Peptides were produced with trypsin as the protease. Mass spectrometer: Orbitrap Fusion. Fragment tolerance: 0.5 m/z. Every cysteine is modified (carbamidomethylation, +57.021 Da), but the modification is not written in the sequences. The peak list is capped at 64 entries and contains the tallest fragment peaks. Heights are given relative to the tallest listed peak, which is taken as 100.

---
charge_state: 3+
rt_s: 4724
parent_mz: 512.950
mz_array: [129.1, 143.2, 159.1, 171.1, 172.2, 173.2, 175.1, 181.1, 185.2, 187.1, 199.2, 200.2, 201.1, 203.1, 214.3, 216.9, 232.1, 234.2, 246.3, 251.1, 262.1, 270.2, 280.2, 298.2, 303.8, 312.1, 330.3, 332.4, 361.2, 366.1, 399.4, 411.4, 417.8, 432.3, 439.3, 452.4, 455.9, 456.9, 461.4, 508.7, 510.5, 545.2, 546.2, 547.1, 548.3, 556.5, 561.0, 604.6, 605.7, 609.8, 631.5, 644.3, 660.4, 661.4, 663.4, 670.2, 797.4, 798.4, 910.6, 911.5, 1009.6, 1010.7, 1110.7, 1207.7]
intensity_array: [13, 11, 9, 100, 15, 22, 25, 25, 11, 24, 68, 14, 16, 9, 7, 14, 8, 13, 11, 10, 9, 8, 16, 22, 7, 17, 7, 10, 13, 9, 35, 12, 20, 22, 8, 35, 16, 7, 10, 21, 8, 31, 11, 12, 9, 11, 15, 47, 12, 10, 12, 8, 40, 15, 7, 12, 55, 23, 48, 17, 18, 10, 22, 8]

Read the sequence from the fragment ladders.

From precursor m/z 512.950 and charge 3+, the neutral mass comes to 1535.828 Da.

y series from the C-terminal end, starting value H2O + H+ (19.018):
y1 175.1: +156.1 = R
y2 361.2: +186.1 = W
y3 432.3: +71.1 = A
y4 545.2: +112.9 = L/I
y5 660.4: +115.2 = D
y6 797.4: +137.0 = H
y7 910.6: +113.2 = L/I
y8 1009.6: +99.0 = V
y9 1110.7: +101.1 = T
y10 1207.7: +97.0 = P
Last y ion to whole peptide (MH+): 329.1 = a gap (residues unknown)

b series (read from the N-terminus; start 1.007, a proton):
b2 199.2: +198.2 = a gap that may be P + T, or V + V (this step gives no order)
b3 330.3: +131.1 = M

What the steps support is <198.2>MPTVLHDLAWR; they leave the rest open. L is written for L/I.

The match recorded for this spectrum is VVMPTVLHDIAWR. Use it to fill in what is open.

Gap 198.2 -> VV (198.137)
Whole peptide: calculated 1535.828 Da, measured 1535.828.

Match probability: 99%
Ion assignments:
a2: 171.1
b2: 199.2
y6: 797.4
y7: 910.6
y10++: 604.6
y5: 660.4
y6++: 399.4
y4: 545.2
y1: 175.1
y2++ or b2-H2O: 181.1
y6 iso1: 798.4
y3: 432.3
y9: 1110.7
y8: 1009.6
y7 iso1: 911.5
b3-H2O: 312.1
y7++: 455.9
y5 iso1: 661.4
y3++: 216.9
y2: 361.2
y11++: 670.2
y4 iso1: 546.2
y8 iso1: 1010.7
imm W: 159.1
y10: 1207.7
b8++: 439.3
b4++: 214.3
b3: 330.3